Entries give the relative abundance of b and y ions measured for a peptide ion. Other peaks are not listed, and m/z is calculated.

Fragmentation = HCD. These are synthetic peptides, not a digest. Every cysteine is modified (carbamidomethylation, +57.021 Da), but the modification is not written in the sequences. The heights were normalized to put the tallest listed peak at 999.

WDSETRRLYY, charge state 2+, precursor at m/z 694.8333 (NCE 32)
[182.081,70] y1
[302.114,50] b2
[345.145,140] y2
[385.719,10] y5^2
[389.146,20] b3
[436.243,160] y6^2
[466.223,80] b7^2
[500.764,20] y7^2
[522.765,30] b8^2
[544.280,999] y8^2
[601.794,50] y9^2
[604.296,90] b9^2
[614.330,30] y4

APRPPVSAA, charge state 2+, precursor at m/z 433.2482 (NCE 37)
[161.092,766] y2
[169.097,67] b2
[211.629,300] b4^2
[248.124,117] y3
[260.156,150] b5^2
[309.690,50] b6^2
[325.198,849] b3
[353.206,117] b7^2
[388.724,17] b8^2
[422.251,333] b4
[444.245,17] y5
[519.304,150] b5
[541.298,100] y6
[618.372,916] b6
[697.399,100] y7
[705.404,999] b7
[776.441,166] b8
[794.452,117] y8

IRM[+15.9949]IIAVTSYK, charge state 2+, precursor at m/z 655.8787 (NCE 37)
[147.113,999] y1
[270.192,100] b2
[310.176,669] y2
[322.202,30] b5^2
[357.720,130] b6^2
[397.208,470] y3
[407.254,40] b7^2
[457.778,30] b8^2
[498.256,370] y4
[530.312,90] b4
[597.324,80] y5
[643.396,270] b5
[668.361,150] y6
[714.433,629] b6
[813.502,350] b7
[894.529,90] y8
[914.549,100] b8
[1001.581,270] b9
[1164.645,70] b10

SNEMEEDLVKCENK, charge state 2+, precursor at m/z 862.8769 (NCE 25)
[202.082,599] b2
[261.156,400] y2
[331.125,999] b3
[550.229,799] y4
[678.324,799] y5
[697.818,400] y11^2
[777.392,400] y6
[890.476,599] y7
[948.362,400] b8
[1005.503,400] y8
[1134.546,599] y9
[1263.589,599] y10
[1394.629,400] y11
[1464.598,400] b12

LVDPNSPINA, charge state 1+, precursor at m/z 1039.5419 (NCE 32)
[204.098,310] y2
[213.160,30] b2
[317.182,50] y3
[328.187,120] b3
[414.235,999] y4
[425.239,50] b4
[501.267,340] y5
[539.282,60] b5
[626.314,350] b6
[712.362,430] y7
[723.367,90] b7
[827.389,120] y8
[836.451,70] b8

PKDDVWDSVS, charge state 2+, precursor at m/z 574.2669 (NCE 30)
[106.050,250] y1
[205.118,280] y2
[226.155,390] b2
[292.150,40] y3
[341.182,60] b3
[371.182,40] b6^2
[407.177,40] y4
[428.695,200] b7^2
[456.209,120] b4
[472.211,719] b8^2
[521.746,150] b9^2
[555.277,320] b5
[593.257,70] y5
[741.357,290] b6
[856.384,400] b7
[943.416,999] b8
[1042.484,180] b9

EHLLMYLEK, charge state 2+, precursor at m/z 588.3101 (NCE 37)
[147.113,329] y1
[267.109,999] b2
[276.155,274] y2
[380.193,516] b3
[389.239,252] y3
[493.277,230] b4
[523.789,77] y8^2
[552.303,209] y4
[624.317,132] b5
[683.343,154] y5
[787.381,88] b6
[796.427,176] y6
[900.465,22] b7
[909.511,143] y7

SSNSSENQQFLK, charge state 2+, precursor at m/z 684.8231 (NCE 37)
[147.113,999] y1
[175.071,599] b2
[260.197,619] y2
[289.114,260] b3
[376.146,150] b4
[389.216,110] y6^2
[407.265,849] y3
[535.324,420] y4
[663.382,220] y5
[777.425,589] y6
[834.322,20] b8
[906.468,420] y7
[993.500,549] y8
[1080.532,380] y9
[1194.575,100] y10

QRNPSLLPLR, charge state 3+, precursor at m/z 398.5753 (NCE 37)
[175.119,539] y1
[193.132,100] y3^2
[248.635,10] b4^2
[285.167,150] b2
[288.203,130] y2
[292.151,20] b5^2
[385.256,999] y3
[399.210,529] b3
[498.340,300] y4
[583.295,230] b5
[611.424,260] y5
[696.379,170] b6
[698.456,50] y6

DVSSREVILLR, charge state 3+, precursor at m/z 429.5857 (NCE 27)
[175.119,30] y1
[215.103,40] b2
[288.203,20] y2
[401.287,40] y3
[493.311,40] y8^2
[514.371,40] y4
[536.827,999] y9^2
[674.310,20] b6
[773.379,20] b7

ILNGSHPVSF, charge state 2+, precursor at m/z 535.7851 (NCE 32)
[166.086,340] y1
[227.175,390] b2
[253.118,230] y2
[341.218,30] b3
[449.239,340] y4
[479.243,30] y9^2
[586.298,100] y5
[622.331,80] b6
[673.330,40] y6
[719.383,20] b7
[730.352,230] y7
[818.452,70] b8
[844.395,999] y8
[905.484,40] b9
[957.479,370] y9

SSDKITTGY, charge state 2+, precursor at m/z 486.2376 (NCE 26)
[175.071,320] b2
[182.081,999] y1
[239.103,799] y2
[290.098,30] b3
[340.150,200] y3
[395.701,30] b8^2
[418.193,90] b4
[441.198,80] y4
[442.722,30] y8^2
[531.277,210] b5
[554.282,40] y5
[632.325,310] b6
[682.377,140] y6
[733.373,420] b7
[790.394,500] b8
[797.404,729] y7
[884.436,190] y8

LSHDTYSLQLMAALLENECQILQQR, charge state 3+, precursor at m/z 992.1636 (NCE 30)
[175.119,400] y1
[201.123,53] b2
[303.178,639] y2
[431.236,999] y3
[453.209,53] b4
[523.251,306] b9^2
[544.320,999] y4
[554.257,40] b5
[579.793,653] b10^2
[645.313,240] b11^2
[657.404,333] y5
[680.832,453] b12^2
[716.350,306] b13^2
[717.320,200] b6
[785.463,253] y6
[804.352,160] b7
[917.436,213] b8
[945.493,573] y7
[1045.495,586] b9
[1074.536,240] y8
[1086.069,160] y18^2
[1158.579,466] b10
[1188.579,626] y9
[1289.620,213] b11
[1317.622,693] y10
[1360.657,160] b12
[1430.706,400] y11
[1431.694,453] b13
[1543.790,120] y12
[1544.778,213] b14